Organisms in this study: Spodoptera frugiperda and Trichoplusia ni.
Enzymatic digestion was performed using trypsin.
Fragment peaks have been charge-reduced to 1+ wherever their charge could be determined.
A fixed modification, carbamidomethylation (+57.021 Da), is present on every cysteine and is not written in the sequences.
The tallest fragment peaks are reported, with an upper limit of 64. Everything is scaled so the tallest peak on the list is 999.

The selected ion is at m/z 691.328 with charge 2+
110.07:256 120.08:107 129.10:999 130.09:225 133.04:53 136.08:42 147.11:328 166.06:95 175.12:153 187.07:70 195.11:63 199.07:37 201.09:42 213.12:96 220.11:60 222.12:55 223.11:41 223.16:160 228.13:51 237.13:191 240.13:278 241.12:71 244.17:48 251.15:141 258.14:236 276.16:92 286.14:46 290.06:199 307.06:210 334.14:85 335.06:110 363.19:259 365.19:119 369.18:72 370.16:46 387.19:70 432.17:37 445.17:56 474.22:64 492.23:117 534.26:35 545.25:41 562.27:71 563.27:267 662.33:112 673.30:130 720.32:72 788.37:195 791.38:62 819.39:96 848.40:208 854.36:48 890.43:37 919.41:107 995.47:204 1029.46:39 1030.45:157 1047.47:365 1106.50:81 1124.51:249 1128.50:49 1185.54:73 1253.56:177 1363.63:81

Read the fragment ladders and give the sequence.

Precursor (2+) at m/z 691.328: neutral mass 1380.641 Da.

Series: y; read from: C-terminus; start: water plus a proton (19.018):
y1 147.11: +128.09 = K
y2 276.16: +129.05 = E
y3 363.19: +87.03 = S
y4 492.23: +129.04 = E
y5 563.27: +71.04 = A
y6 662.33: +99.06 = V
y7 791.38: +129.05 = E
y8 848.40: +57.02 = G
y9 995.47: +147.07 = F
y10 1124.51: +129.04 = E
y11 1253.56: +129.05 = E
The gap from the last y ion to the whole peptide (MH+) is 128.09, which corresponds to K

b ions, from the N-terminus, starting at a proton (1.007):
b2 258.14: +257.13 = possibly A + W, or E + K, or R + T
b3 387.19: +129.05 = E
b4 534.26: +147.07 = F
b 720.32: +186.06 = possibly W, or A + D, or E + G
b 819.39: +99.07 = V
b 890.43: +71.04 = A
b 1106.50: +216.07 = possibly D + T, or E + S
Taking water and the last b ion from MH+ leaves 257.14 = possibly E + K, or R + T

Match = KEEFGEVAESEK, mass (calc.) = 1380.641 Da.

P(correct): 99%
Annotated peaks: 120.08: F immonium | 129.10: y1-H2O | 130.09: y1-NH3 | 147.11: y1 | 187.07: internal GE | 201.09: internal AE | 240.13: b2-H2O | 241.12: b2-NH3 | 258.14: b2 | 276.16: y2 | 286.14: internal GEV | 334.14: internal EFG | 363.19: y3 | 369.18: b3-H2O | 370.16: b3-NH3 | 387.19: b3 | 474.22: y4-H2O | 492.23: y4 | 534.26: b4 | 545.25: y5-H2O | 563.27: y5 | 662.33: y6 | 720.32: b6 | 791.38: y7 | 819.39: b7 | 848.40: y8 | 890.43: b8 | 995.47: y9 | 1106.50: b10 | 1124.51: y10 | 1253.56: y11